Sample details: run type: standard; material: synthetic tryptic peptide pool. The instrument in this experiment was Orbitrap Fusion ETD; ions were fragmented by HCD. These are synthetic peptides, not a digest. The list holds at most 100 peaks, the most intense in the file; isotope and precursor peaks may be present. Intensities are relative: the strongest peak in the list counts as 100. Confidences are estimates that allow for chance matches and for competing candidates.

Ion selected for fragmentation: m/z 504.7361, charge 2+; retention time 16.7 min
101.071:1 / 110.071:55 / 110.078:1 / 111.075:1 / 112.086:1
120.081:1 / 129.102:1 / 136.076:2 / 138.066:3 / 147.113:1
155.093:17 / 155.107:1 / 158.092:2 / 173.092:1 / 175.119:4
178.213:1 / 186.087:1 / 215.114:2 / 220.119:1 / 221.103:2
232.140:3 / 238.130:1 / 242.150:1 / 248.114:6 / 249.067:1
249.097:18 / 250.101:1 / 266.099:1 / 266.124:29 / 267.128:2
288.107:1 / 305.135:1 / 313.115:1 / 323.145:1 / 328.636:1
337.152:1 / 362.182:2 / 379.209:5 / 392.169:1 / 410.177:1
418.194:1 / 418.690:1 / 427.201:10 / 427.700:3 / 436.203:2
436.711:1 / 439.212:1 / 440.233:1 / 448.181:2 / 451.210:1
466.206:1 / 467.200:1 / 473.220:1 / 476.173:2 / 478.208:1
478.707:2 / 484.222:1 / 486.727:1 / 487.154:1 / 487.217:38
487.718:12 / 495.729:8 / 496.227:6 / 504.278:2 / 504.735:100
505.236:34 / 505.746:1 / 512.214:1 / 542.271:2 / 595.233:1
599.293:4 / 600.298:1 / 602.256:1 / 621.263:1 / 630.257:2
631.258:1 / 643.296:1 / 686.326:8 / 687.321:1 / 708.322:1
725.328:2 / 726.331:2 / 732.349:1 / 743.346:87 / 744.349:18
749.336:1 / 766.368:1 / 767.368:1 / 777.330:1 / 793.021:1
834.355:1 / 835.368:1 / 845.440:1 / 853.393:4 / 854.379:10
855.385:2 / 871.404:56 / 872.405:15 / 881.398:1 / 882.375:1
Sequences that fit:
1) HQGSGYFGR: 99%
Elemental formula: C44H61N15O13
Precursor mass error: +0.3 ppm
Intensity explained: 83%
Cleavages seen: 8 of 8
Precursor neutral mass: 1007.458 Da
Cleavage: one end was not made by the enzyme
Annotation:
m/z 101.071: immonium Q
m/z 110.071: immonium H
m/z 111.075: immonium H 13C
m/z 112.086: immonium R-NH3
m/z 120.081: immonium F
m/z 136.076: immonium Y
m/z 158.092: y1-NH3
m/z 175.119: y1
m/z 186.087: internal-QG
m/z 215.114: y2-NH3
m/z 232.140: y2
m/z 238.130: a2
m/z 248.114: b2-H2O
m/z 249.097: b2-NH3
m/z 250.101: b2-NH3 13C
m/z 266.124: b2
m/z 267.128: b2 13C
m/z 305.135: b3-H2O
m/z 323.145: b3
m/z 362.182: y3-NH3
m/z 379.209: y3
m/z 392.169: b4-H2O
m/z 410.177: b4
m/z 427.201: y8-H2O²⁺
m/z 427.700: y8-H2O²⁺ 13C
m/z 436.203: y8²⁺
m/z 436.711: y8²⁺ 13C
m/z 467.200: b5
m/z 495.729: p-H2O²⁺
m/z 496.227: p-H2O²⁺ 13C
m/z 504.735: p²⁺
m/z 505.236: p²⁺ 13C
m/z 505.746: p²⁺ 13C2
m/z 542.271: y4
m/z 599.293: y5
m/z 600.298: y5 13C
m/z 630.257: b6
m/z 631.258: b6 13C
m/z 686.326: y6
m/z 687.321: y6 13C
m/z 725.328: y7-H2O
m/z 743.346: y7
m/z 744.349: y7 13C
m/z 749.336: a7
m/z 777.330: b7
m/z 834.355: b8
m/z 835.368: b8 13C
m/z 853.393: y8-H2O
m/z 854.379: y8-NH3
m/z 855.385: y8-NH3 13C
m/z 871.404: y8
m/z 872.405: y8 13C